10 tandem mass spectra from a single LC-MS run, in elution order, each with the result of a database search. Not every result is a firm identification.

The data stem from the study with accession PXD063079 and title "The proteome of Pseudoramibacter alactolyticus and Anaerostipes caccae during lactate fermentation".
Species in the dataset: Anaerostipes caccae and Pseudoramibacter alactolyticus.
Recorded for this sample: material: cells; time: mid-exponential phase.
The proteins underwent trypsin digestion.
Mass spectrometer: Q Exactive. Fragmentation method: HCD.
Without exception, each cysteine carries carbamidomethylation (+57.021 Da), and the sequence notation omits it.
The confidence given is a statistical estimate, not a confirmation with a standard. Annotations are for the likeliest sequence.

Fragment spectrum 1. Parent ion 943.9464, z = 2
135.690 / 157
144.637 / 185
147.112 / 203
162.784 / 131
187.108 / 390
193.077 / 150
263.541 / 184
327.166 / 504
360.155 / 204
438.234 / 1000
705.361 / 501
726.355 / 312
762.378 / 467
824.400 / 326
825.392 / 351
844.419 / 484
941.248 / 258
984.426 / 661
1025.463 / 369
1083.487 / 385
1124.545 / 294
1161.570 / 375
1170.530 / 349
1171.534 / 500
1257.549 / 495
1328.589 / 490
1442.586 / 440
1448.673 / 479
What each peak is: 147.112 = y1 +K, 824.400 = y9, 984.426 = y10 +C, 1083.487 = y11 +V, 1170.530 = y12 +S, 1257.549 = y13 +S, 1328.589 = y14 +A, 187.108 = b2 +VS, 327.166 = b4-H2O, 1171.534 = y12 iso1
First choice: VSGTVNASSVCGGGYANASK picked at isotope +1
Chance of being right: 90%

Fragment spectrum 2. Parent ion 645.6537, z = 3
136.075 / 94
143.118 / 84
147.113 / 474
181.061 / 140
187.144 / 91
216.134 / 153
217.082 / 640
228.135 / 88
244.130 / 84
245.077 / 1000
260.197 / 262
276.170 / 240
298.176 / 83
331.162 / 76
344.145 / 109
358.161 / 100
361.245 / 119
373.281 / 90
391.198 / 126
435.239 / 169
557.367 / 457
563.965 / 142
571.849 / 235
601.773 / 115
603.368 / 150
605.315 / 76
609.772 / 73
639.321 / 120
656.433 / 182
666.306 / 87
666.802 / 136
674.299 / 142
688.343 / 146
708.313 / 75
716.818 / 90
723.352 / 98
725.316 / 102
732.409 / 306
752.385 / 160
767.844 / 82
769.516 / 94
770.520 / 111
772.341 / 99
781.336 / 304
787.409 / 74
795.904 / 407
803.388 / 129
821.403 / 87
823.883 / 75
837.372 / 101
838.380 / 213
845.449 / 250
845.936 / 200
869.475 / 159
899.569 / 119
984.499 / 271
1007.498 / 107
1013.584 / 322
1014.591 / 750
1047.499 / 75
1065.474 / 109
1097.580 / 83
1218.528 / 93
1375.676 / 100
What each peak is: 147.113 = y1 +K, 260.197 = y2 +L, 373.281 = y3 +I, 187.144 = y3 2+, 603.368 = y5 +TE, 732.409 = y6 +E, 869.475 = y7 +H, 435.239 = y7 2+, 984.499 = y8 +D, 1097.580 = y9 +I, 1375.676 = y11 +DY, 688.343 = y11 2+, 752.385 = y12 2+ +K, 795.904 = y13 2+ +S, 845.449 = y14 2+ +V, 563.965 = y14 3+, 245.077 = b2 +DE, 344.145 = b3 +V, 674.299 = b6 +SKD, 837.372 = b7 +Y, 1065.474 = b9 +ID, 601.773 = b10 2+ +H, 716.818 = b12 2+ +ET, 781.336 = b13 2+ +E, 772.341 = b13-H2O 2+, 217.082 = a2, 639.321 = p-H2O 3+, 216.134 = int SK, 244.130 = int KD, 331.162 = int SKD, 136.075 = Imm-Y, 838.380 = b7 iso1
First choice: DEVSKDYIDHETEILK picked at isotope +1
Chance of being right: 99%

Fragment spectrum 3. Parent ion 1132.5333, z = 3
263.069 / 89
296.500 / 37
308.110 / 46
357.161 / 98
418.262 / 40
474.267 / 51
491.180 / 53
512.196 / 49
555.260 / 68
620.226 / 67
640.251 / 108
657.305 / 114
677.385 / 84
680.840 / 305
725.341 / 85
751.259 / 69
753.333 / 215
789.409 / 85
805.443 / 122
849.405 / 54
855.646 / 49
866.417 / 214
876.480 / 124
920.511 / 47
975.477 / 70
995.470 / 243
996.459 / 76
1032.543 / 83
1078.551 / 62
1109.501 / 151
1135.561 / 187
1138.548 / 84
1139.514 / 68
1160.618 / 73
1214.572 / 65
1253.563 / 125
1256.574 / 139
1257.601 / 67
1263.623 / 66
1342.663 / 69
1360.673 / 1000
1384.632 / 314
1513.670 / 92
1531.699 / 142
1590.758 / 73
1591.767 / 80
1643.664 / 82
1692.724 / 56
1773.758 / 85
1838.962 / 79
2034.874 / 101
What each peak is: 418.262 = y4, 677.385 = y7 +GTT, 805.443 = y9 +GA, 876.480 = y10 +A, 1078.551 = y12 +SD, 1135.561 = y13 +G, 1263.623 = y15 +GA, 1360.673 = y16 +P, 680.840 = y16 2+, 1590.758 = y18 +TE, 512.196 = b4, 640.251 = b5 +Q, 753.333 = b6 +I, 866.417 = b7 +I, 995.470 = b8 +E, 1109.501 = b10 +GG, 555.260 = b10 2+, 1256.574 = b11 +F, 657.305 = b12 2+ +G, 1384.632 = b13 +A, 1531.699 = b14 +F, 2034.874 = b18, 1342.663 = y16-H2O, 849.405 = b7-NH3, 1513.670 = b14-H2O, 725.341 = a6, 1591.767 = y18 iso1
First choice: HVCDQIIEGGFGAFCLTEPGAGSDAGAGTTTAVK picked at isotope +1
Chance of being right: 99%

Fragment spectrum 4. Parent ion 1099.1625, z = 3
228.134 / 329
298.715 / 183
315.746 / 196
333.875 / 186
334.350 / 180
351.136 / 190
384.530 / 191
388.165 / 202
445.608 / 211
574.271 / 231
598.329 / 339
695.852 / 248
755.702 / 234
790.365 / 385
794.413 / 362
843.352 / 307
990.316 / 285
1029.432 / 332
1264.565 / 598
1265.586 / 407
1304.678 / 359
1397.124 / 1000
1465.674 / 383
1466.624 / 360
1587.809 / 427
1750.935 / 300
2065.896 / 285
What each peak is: 790.365 = y5, 1264.565 = y9, 1466.624 = y11 +SN(+0.98), 228.134 = b2 +VQ, 1029.432 = b10
First choice: VQGGCPPDAFAENGQLWSN(+0.98)PVYDWEYHR picked at isotope +2
Chance of being right: 30%
Other possibilities: VQGGCPPDAFAENGQLWSNPVYDWEYHR picked at isotope +3 (25%); none of these (45%)
Either deamidation, or the instrument picked a heavier isotope.

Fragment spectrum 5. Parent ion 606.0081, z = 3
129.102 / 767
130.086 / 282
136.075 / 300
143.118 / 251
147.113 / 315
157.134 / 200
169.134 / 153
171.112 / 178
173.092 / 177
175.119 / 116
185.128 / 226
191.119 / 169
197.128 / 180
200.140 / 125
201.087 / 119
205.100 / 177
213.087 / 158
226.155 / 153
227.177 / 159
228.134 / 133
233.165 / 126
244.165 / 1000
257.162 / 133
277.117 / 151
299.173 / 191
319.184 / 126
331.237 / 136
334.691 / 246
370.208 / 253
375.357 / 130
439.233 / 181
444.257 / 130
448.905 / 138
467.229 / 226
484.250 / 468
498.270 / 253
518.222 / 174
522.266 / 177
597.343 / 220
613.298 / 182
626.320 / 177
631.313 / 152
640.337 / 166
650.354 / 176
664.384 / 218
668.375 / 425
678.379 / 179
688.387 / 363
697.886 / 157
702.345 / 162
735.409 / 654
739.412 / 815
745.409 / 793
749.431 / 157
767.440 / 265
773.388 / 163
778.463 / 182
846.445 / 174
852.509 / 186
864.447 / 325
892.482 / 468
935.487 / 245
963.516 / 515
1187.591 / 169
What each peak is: 147.113 = y1 +K, 244.165 = y2 +P, 688.387 = y6, 745.409 = y7 +G, 892.482 = y8 +F, 963.516 = y9 +A, 484.250 = b6, 597.343 = b7 +I, 668.375 = b8 +A, 739.412 = b9 +A, 130.086 = y1-NH3, 226.155 = y2-H2O, 467.229 = b6-NH3, 650.354 = b8-H2O, 129.102 = a2, 157.134 = int AI-CO, 185.128 = int AI, 205.100 = int FG
First choice: VGGAQAIAALAFGTETIPK picked at isotope +1
Chance of being right: 99%

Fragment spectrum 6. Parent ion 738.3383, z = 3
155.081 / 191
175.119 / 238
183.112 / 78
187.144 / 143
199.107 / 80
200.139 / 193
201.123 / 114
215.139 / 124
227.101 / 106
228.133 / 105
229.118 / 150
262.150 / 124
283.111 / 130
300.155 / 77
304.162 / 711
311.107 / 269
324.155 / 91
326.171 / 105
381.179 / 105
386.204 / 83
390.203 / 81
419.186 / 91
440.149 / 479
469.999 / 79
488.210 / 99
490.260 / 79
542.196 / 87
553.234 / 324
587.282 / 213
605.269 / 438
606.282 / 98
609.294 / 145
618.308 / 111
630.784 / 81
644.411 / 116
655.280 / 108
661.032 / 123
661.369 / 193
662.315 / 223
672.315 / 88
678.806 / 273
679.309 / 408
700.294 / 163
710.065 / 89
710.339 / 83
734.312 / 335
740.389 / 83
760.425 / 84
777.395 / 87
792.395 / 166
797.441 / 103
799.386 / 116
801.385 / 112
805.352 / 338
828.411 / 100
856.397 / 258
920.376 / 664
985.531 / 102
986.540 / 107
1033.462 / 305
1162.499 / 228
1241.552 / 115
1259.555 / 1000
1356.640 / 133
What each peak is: 175.119 = y1 +R, 304.162 = y2 +E, 419.186 = y3 +D, 605.269 = y4 +W, 734.312 = y5 +E, 805.352 = y6 +A, 920.376 = y7 +D, 1033.462 = y8 +L, 1162.499 = y9 +E, 1259.555 = y10 +P, 678.806 = y11 2+ +P, 311.107 = b2 +M(+15.99)Y, 440.149 = b3 +E, 553.234 = b4 +L, 700.294 = b5 +F, 856.397 = b7 +VG, 1241.552 = y10-H2O, 792.395 = b7-CH4SO, 283.111 = a2, 155.081 = int GP, 199.107 = int PE-CO, 201.123 = int LD-CO, 227.101 = int PE, 229.118 = int LD, 300.155 = int LDA, 324.155 = int PPE, 381.179 = int GPPE, 390.203 = int ELF, 679.309 = y11 2+ iso1
First choice: M(+15.99)YELFVGPPELDAEWDER picked at isotope +1
Chance of being right: 99%

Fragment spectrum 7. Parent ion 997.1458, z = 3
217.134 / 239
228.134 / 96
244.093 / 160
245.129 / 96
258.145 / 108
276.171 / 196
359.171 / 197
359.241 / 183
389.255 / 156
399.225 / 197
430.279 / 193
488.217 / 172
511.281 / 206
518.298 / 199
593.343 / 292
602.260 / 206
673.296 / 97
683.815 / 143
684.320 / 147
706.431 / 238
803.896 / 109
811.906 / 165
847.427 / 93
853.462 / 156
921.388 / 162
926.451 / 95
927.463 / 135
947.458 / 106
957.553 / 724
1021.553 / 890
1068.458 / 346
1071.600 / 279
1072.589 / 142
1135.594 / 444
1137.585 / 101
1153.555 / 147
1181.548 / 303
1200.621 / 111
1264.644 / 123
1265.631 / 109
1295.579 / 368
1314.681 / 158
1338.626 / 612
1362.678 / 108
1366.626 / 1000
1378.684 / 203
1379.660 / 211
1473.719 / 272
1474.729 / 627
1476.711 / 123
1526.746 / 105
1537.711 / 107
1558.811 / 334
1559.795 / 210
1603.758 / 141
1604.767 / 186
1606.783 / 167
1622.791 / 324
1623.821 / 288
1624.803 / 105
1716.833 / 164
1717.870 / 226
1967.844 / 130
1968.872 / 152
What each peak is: 359.241 = y3 +AIR, 430.279 = y4 +A, 593.343 = y5 +Y, 706.431 = y6 +L, 853.462 = y7 +M(+15.99), 1021.553 = y9 +PA, 511.281 = y9 2+, 1135.594 = y10 +N, 1264.644 = y11 +E, 1378.684 = y12 +N, 1622.791 = y14 +PF, 811.906 = y14 2+, 847.427 = y15 2+ +A, 921.388 = b8, 1068.458 = b9 +F, 1181.548 = b10 +L, 1295.579 = b11 +N, 1366.626 = b12 +A, 683.815 = b12 2+, 957.553 = y9-CH4SO, 1071.600 = y10-CH4SO, 1314.681 = y12-CH4SO, 1558.811 = y14-CH4SO, 1153.555 = a10, 1338.626 = a12, 217.134 = int PF-CO, 228.134 = int LN, 244.093 = int QD, 245.129 = int PF, 359.171 = int PFN, 488.217 = int PFNE, 602.260 = int PFNEN, 684.320 = b12 2+ iso1
First choice: GFQDGREMFLNAPFNENPAM(+15.99)LYAAIR picked at isotope +1
Chance of being right: 98%

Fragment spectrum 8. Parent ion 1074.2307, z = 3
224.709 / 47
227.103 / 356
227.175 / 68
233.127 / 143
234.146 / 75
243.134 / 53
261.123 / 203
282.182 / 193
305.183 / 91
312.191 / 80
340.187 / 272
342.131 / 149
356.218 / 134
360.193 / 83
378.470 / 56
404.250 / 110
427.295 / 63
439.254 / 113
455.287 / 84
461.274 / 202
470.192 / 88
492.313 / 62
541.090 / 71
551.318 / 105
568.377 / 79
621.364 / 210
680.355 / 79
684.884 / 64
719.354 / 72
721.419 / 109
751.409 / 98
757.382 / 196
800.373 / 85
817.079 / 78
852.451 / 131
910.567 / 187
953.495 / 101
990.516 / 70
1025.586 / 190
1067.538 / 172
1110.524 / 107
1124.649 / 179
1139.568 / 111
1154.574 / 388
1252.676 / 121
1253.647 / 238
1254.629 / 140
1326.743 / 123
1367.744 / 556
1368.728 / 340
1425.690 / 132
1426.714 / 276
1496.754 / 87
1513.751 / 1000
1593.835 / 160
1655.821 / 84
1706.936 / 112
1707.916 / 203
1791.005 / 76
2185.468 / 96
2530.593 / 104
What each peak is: 234.146 = y2 +SK, 305.183 = y3 +A, 404.250 = y4 +V, 551.318 = y5 +F, 680.355 = y6 +E, 751.409 = y7 +A, 852.451 = y8 +T, 953.495 = y9 +T, 1067.538 = y10 +N, 1154.574 = y11 +S, 1253.647 = y12 +V, 1513.751 = y14 +PY, 757.382 = y14 2+, 227.175 = b2 +LL, 356.218 = b3 +E, 455.287 = b4 +V, 568.377 = b5 +L, 910.567 = b8 +KDV, 1025.586 = b9 +D, 1124.649 = b10 +V, 1367.744 = b12 +QD, 1593.835 = b14 +PE, 1706.936 = b15 +I, 1496.754 = y14-NH3, 427.295 = a4, 227.103 = int PE, 233.127 = int PY-CO, 243.134 = int LE, 261.123 = int PY, 340.187 = int PEI, 342.131 = int DPE, 360.193 = int PYV, 470.192 = int QDPE
First choice: LLEVLKDVDVQDPEIPYVSNTTAEFVASK picked at isotope +1
Chance of being right: 99%

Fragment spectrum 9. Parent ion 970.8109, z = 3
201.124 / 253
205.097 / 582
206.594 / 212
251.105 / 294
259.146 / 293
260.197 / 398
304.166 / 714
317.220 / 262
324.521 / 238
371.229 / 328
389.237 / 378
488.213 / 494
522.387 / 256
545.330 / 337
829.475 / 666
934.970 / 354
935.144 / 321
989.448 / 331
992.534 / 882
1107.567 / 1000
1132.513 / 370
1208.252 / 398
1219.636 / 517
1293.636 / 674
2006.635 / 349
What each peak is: 260.197 = y2 +LK, 389.237 = y3 +E, 545.330 = y5 +GV, 829.475 = y8 +GNL, 992.534 = y9 +Y, 1107.567 = y10 +D, 1293.636 = y11 +W, 205.097 = b2 +GF, 304.166 = b3 +V, 371.229 = y3-H2O, 251.105 = int YS
First choice: GFVYSGSEIYGGLANTWDYGNLGVELK picked at isotope +1
Chance of being right: 90%

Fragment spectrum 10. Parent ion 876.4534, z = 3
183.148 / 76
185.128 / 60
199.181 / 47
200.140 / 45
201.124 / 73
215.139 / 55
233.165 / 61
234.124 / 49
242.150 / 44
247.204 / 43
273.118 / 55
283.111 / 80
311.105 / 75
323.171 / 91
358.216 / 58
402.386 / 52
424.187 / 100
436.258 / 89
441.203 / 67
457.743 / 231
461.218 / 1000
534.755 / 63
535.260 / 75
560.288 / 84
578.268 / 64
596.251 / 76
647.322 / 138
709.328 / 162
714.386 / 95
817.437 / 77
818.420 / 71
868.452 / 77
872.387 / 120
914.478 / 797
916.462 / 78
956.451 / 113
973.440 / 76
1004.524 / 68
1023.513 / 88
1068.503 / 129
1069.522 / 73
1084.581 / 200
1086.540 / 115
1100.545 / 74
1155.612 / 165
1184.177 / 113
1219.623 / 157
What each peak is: 461.218 = y4, 560.288 = y5 +V, 647.322 = y6 +S, 817.437 = y8 +GI, 914.478 = y9 +P, 457.743 = y9 2+, 1084.581 = y11 +GL, 1155.612 = y12 +A, 311.105 = b2 +M(+15.99)Y, 424.187 = b3 +L, 709.328 = b6 +GDI, 872.387 = b7 +Y, 973.440 = b8 +T, 1068.503 = b9-H2O, 283.111 = a2, 185.128 = int LA, 201.124 = int IS, 215.139 = int TI, 242.150 = int LAG, 273.118 = int SAN
First choice: M(+15.99)YLGDIYTISANLAGLPGISVPCGK picked at isotope +1
Chance of being right: 98%